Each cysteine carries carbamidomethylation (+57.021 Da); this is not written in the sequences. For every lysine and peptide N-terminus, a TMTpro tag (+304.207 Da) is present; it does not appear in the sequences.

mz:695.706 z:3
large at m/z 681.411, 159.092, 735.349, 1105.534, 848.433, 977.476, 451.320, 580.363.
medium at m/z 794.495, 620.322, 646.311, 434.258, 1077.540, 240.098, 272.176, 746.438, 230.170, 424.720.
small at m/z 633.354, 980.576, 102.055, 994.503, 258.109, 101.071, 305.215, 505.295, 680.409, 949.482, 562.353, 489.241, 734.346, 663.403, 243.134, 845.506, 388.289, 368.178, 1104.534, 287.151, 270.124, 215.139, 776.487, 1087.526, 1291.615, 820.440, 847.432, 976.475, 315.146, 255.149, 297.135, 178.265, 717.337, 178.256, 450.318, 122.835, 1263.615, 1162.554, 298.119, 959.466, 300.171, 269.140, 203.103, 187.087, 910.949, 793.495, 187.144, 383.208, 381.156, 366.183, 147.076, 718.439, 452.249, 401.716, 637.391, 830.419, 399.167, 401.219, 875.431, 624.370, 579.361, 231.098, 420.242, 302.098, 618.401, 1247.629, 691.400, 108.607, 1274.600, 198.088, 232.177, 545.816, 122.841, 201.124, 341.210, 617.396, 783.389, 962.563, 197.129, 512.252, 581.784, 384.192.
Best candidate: EADDLEQWITEK 0.99
Modified residues: only the fixed ones
Calculated mass: 2084.0923 Da
Bonds covered: 11 of 11
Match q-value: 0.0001
Protein match: Spectrin beta chain, erythrocytic (Sptb, P15508)
Organism: Mus musculus
Neutral mass: 2084.096 Da
Assignments:
681.411 → y3
159.092 → W immonium
735.349 → b4
1105.534 → b7
848.433 → b5
977.476 → b6
451.320 → y1
580.363 → y2
794.495 → y4
620.322 → b3
434.258 → b1
1077.540 → a7
240.098 → EQ-H2O internal
272.176 → WI-CO internal
980.576 → y5
102.055 → E immonium
258.109 → EQ internal
101.071 → Q immonium
305.215 → intact tag
505.295 → b2
949.482 → a6
562.353 → y2-H2O
663.403 → y3-H2O
243.134 → LE internal
287.151 → QW-CO internal
215.139 → IT internal
776.487 → y4-H2O
1087.526 → b7-H2O
1291.615 → b8
820.440 → a5
315.146 → QW internal
717.337 → b4-H2O
1263.615 → a8
959.466 → b6-H2O
300.171 → WI internal
203.103 → TE-CO internal
187.144 → IT-CO internal
383.208 → WIT-H2O internal
830.419 → b5-H2O
401.219 → WIT internal
231.098 → TE internal
302.098 → ADD internal
545.816 → y6-H2O²⁺
341.210 → y3²⁺
962.563 → y5-H2O
197.129 → IT-H2O internal

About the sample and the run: The sample material stems from Mus musculus. Conditions of this sample: material: heart. The peptides come from proteins digested with trypsin. Fragmentation: HCD; instrument: Orbitrap Fusion Lumos.